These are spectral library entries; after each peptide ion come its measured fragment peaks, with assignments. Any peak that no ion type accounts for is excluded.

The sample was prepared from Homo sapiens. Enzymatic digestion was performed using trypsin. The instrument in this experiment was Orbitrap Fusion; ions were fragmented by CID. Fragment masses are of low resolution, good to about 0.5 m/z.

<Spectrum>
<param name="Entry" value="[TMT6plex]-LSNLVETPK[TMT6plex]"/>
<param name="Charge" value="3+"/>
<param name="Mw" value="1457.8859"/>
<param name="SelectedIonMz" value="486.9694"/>
<masses>237.27 287.56 352.22 376.27 378.76 443.37 473.22 474.40 481.05 493.69 574.28 657.30 658.50 685.35 703.37 756.35 757.30 885.41</masses>
<heights>173 87 57 81 258 237 441 83 1000 39 109 177 56 46 107 129 43 53</heights>
<ann>"y(2)(2+)" "y(3)(2+)" "y(4)(2+)" "y(1)" "b(5)(2+)" "b(6)(2+)" "y(2)" "y(2) M+1" "prec-18(3+)" "b(7)(2+)" "y(3)" "b(4)" "b(4) M+1" "y(4)-18" "y(4)" "b(5)" "b(5) M+1" "b(6)"</ann>
</Spectrum>
Probability correct: 0.99

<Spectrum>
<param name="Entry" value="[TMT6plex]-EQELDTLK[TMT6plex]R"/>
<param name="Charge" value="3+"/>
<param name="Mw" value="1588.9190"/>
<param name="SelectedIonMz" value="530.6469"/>
<masses>374.08 487.94 616.55 708.59 844.62</masses>
<heights>1000 278 238 220 428</heights>
<ann>"y(4)(2+)" "y(6)(2+)" "y(8)(2+)" "b(8)(2+)" "b(5)"</ann>
</Spectrum>
Probability correct: 0.85

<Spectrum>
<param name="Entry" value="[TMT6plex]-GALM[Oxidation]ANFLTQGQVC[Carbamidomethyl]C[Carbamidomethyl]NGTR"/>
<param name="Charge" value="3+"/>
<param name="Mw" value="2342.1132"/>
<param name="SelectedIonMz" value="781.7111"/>
<masses>333.23 447.25 471.36 573.72 583.09 590.58 607.31 618.36 640.99 675.65 697.49 739.73 750.08 767.16 768.25 788.90 803.31 804.31 863.29 866.20 867.26 868.68 950.23 951.34 994.11 995.16 1051.18 1063.25 1085.23 1164.28 1165.36 1179.21 1280.29 1281.28</masses>
<heights>101 134 90 280 671 222 335 182 213 1000 104 302 592 963 383 231 321 142 130 478 164 150 439 197 120 87 497 525 108 241 184 113 164 107</heights>
<ann>"y(3)" "y(4)" "b(3)" "b(9)-18(2+)" "b(9)(2+)" "y(10)(2+)" "y(5)" "b(4)" "y(11)(2+)" "b(11)(2+)" "y(12)(2+)" "b(12)(2+)" "y(6)-17" "y(6)" "y(6) M+1" "b(13)(2+)" "b(6)" "b(6) M+1" "y(15)(2+)" "y(7)" "y(7) M+1" "b(14)(2+)" "b(7)" "b(7) M+1" "y(8)" "y(8) M+1" "y(9)" "b(8)" "b(18)(2+)" "b(9)" "b(9) M+1" "y(10)" "y(11)" "y(11) M+1"</ann>
</Spectrum>
Probability correct: 0.99